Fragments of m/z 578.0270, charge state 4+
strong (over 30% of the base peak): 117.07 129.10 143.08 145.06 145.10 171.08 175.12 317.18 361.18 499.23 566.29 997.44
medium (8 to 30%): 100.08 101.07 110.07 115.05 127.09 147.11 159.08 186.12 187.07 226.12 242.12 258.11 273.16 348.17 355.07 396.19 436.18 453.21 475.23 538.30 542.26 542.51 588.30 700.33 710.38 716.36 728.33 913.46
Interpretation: GSP[Oxidation]GP[Oxidation]QGIKGESGKP[Oxidation]GASGHNGER
Confidence: 35%
Lower-ranked matches: anything else (65%)
Matched peaks:
101.07 → immonium Q
110.07 → immonium H
117.07 → a2
145.06 → b2
175.12 → y1
258.11 → b3
273.16 → internal SGK
361.18 → y3
475.23 → y4
499.23 → y10²⁺
728.33 → y15²⁺
997.44 → y10

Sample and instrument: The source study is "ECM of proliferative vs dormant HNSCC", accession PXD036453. Organisms in this study: Homo sapiens and Mus musculus. Sample details: strain: HEp3; material: tumor xenograft; health: head and neck squamous cell carcinoma; tumor state: proliferative; extract: decellularized ECM-enriched insoluble fraction. Protease for the digest: trypsin. Measurements were performed with LTQ Orbitrap Velos as the instrument.